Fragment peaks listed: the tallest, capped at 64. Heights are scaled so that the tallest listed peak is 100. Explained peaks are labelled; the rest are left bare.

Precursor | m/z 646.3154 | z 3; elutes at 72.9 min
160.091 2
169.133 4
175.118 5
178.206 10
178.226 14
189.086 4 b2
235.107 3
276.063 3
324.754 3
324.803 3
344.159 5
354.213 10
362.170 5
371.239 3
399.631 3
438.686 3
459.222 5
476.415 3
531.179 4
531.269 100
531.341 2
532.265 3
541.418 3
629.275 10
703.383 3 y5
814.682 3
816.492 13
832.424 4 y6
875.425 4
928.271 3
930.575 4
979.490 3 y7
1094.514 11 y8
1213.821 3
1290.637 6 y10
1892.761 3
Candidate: STSK[+114.0429]EPVDFEQWIEK
P(correct): 0.90
PTMs: a diglycine remnant of ubiquitin on K4
Elemental formula: C86H129N21O30
Error: +1.5 ppm
Bonds covered: 6 of 14
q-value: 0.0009
From protein: Intraflagellar transport protein 25 homolog (IFT25, Q9Y547)
Residues: 77-91
Taxon: Homo sapiens
Precursor neutral mass: 1935.924 Da

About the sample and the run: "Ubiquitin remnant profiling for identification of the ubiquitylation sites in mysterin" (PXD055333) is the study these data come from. Taxon: Homo sapiens. The sample: strain: HEK293T; material: cells; genotype: mysterin wild type overexpression; extract: K-ε-GG ubiquitin remnant peptide enrichment. The digest was prepared with trypsin. Spectra were recorded on Orbitrap Fusion Lumos using HCD fragmentation.